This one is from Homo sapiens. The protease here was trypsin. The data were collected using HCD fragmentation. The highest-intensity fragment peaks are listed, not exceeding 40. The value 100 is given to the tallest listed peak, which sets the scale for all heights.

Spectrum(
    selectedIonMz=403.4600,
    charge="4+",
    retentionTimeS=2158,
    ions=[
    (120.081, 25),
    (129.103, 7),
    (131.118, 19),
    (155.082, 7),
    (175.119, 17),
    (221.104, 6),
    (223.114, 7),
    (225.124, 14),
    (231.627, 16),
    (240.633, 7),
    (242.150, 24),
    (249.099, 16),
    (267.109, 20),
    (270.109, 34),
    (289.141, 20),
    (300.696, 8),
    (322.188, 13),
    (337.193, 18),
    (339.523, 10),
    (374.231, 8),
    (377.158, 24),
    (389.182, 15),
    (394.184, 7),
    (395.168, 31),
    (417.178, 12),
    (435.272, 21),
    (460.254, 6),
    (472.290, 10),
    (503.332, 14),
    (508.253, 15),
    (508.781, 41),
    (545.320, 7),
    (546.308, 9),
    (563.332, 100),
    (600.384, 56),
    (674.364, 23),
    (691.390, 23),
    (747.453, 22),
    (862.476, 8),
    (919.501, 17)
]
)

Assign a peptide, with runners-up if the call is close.
- EHQISPGDFPSLRK (0.90)

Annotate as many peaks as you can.
F immonium 120.081; y1-18 129.103; PG internal 155.082; QI internal 242.150; b2-18 249.099; b2 267.109; PGD internal 270.109; b5-18^2 289.141; y5^2 300.696; y9^3 339.523; y6^2 374.231; b3-18 377.158; b3 395.168; PGDF internal 417.178; y8^2 460.254; y4 503.332; b4 508.253; y9^2 508.781; y5 600.384; y6 747.453; y7 862.476; y8 919.501